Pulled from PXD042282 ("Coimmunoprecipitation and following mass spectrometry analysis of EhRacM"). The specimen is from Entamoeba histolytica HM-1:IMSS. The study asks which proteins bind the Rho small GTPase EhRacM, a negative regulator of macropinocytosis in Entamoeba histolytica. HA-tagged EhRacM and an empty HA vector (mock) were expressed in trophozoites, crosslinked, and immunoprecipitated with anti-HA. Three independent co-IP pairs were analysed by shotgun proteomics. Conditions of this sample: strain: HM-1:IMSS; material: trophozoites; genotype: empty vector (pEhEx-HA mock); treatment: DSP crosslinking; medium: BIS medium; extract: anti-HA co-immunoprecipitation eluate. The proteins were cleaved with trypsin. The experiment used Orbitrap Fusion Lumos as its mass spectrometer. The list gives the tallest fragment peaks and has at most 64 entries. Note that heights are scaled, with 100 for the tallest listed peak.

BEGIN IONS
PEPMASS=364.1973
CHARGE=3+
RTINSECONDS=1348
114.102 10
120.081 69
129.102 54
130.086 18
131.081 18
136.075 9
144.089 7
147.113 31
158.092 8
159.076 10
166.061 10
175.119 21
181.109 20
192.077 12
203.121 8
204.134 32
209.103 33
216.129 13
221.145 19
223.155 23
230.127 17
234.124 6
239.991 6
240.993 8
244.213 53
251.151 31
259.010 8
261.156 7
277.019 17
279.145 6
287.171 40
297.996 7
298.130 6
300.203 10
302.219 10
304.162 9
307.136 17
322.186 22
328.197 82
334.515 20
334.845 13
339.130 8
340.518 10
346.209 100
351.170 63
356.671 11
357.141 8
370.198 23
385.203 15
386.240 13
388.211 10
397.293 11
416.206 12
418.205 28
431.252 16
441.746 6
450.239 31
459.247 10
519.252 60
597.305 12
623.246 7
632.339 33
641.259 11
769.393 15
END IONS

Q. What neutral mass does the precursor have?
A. That works out to 1089.570 Da: (m/z − 1.00728) × 3.

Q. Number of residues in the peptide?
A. Peptide length = 9 residues.

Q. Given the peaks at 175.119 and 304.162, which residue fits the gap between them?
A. Difference 129.043, in line with glutamate (E) (residue mass 129.043).

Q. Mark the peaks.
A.
| m/z | ion |
|---|---|
| 158.092 | y1-NH3 |
| 175.119 | y1 |
| 181.109 | a2 |
| 209.103 | b2 |
| 230.127 | b4++ |
| 304.162 | y2 |
| 322.186 | b3 |
| 340.518 | y8+++ |
| 385.203 | y6++ |
| 388.211 | internal HLH |
| 418.205 | y3 |
| 431.252 | a4 |
| 441.746 | y7++ |
| 459.247 | b4 |
| 519.252 | y4 |
| 632.339 | y5 |
| 769.393 | y6 |

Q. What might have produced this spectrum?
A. AHLHLTNER
P(correct): 0.99